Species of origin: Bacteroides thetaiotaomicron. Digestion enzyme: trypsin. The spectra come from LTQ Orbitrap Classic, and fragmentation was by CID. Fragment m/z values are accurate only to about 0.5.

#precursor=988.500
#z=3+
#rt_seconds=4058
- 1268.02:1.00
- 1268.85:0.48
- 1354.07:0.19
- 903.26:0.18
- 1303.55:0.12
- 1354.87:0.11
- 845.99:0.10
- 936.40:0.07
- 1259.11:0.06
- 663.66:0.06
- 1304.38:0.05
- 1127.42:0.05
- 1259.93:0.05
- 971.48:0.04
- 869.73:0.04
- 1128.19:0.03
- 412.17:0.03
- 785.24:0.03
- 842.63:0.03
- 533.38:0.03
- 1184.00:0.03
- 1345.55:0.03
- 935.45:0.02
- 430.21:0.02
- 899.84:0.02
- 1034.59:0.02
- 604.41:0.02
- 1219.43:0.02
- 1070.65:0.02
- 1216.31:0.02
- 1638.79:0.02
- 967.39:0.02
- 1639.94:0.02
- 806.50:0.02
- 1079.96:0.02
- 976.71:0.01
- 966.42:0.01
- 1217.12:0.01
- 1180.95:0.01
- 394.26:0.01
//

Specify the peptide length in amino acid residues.
Residue count: 28.

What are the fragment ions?
533.38	y5
935.45	y9
1034.59	y10 +V
663.66	y12++ +YK
785.24	y14++ +KD
842.63	y15++ +D
899.84	y16++ +N
1127.42	y20++
1184.00	y21++ +I
1268.02	y23++ +PA
1303.55	y24++ +A
1354.07	y25++ +T
903.26	y25+++
430.21	b5
1638.79	b16
412.17	b5-H2O
1639.94	b16 isotope

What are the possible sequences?
TGVTAPAINVIENDKDYKVEMAAPGMTK
P(correct): 0.99

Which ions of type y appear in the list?
y5, y9, y10, y12, y14, y15, y16, y20, y21, y23, y24 and y25.

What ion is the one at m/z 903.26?
The peak at m/z 903.26 is the ion y25+++, which here means the last 25 residues (TAPAINVIENDKDYKVEMAAPGMTK), charge 3+.